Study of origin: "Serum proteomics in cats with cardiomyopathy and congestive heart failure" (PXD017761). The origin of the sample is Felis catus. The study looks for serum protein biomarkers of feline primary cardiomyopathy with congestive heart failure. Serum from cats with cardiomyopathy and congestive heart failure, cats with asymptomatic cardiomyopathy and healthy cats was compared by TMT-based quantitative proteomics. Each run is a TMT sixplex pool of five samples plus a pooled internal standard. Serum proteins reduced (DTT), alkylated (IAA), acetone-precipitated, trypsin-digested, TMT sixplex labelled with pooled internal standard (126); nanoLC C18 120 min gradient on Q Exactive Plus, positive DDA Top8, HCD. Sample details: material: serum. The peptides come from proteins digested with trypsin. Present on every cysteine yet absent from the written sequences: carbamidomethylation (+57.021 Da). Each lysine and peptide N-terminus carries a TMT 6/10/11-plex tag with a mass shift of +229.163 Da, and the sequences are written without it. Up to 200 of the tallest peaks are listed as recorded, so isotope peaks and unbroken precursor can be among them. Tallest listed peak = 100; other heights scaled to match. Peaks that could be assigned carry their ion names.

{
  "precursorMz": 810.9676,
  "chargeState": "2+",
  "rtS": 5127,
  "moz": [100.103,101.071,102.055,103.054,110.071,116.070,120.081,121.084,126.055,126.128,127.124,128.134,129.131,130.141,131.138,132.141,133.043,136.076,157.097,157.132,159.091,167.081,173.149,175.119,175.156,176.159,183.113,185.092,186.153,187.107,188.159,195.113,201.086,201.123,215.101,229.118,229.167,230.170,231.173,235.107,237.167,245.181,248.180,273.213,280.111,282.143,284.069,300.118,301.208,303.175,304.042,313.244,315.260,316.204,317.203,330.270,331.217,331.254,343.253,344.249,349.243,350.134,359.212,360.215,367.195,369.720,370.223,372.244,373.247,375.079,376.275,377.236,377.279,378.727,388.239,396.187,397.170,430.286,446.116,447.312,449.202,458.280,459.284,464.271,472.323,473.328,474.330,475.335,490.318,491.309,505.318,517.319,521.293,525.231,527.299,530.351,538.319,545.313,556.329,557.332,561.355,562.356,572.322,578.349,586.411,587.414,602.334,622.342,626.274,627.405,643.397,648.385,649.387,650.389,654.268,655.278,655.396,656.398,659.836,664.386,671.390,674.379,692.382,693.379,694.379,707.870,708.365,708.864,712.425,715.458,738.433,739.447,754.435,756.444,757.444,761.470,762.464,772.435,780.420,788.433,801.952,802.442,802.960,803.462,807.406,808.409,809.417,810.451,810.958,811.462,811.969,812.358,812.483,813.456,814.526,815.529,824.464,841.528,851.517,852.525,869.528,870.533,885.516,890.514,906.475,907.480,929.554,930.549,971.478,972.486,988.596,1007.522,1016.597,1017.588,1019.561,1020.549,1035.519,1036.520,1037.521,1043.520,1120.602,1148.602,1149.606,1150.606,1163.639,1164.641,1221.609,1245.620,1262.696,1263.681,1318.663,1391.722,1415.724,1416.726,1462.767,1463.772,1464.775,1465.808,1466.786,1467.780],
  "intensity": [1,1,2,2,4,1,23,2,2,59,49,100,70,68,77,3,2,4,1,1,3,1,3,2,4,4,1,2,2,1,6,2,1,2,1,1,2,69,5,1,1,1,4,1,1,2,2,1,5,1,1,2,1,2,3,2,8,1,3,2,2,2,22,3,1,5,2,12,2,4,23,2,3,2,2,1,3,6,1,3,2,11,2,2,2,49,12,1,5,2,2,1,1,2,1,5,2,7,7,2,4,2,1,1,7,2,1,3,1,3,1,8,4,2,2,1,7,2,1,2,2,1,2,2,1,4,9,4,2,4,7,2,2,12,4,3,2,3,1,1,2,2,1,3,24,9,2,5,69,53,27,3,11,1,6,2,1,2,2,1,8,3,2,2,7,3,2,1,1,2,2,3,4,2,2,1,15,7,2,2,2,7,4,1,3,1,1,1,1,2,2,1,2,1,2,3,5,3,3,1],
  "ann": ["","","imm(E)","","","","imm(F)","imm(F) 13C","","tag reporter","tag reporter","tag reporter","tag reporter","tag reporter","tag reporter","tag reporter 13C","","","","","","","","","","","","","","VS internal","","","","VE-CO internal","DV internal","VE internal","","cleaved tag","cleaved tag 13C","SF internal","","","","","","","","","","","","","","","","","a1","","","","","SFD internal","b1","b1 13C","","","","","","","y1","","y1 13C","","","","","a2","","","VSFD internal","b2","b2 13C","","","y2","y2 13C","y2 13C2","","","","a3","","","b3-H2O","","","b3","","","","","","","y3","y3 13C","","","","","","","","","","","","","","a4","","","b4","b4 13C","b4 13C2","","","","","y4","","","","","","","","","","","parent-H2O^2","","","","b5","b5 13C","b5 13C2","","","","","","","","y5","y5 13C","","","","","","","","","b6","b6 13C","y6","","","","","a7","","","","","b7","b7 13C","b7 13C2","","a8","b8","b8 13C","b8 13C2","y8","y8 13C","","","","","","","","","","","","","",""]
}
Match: EVSFDVELPK 99%
Modifications: only the fixed ones
Chemical formula: C69[13C]8H123N13[15N]2O22
Calculated mass: 1619.9176 Da
Matched intensity: 62%
Bond coverage: 9 of 9
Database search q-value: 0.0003
Protein match: Inter-alpha-trypsin inhibitor heavy chain H3 (ITIH3, A0ABI8ADJ3)
Observed mass: 1619.921 Da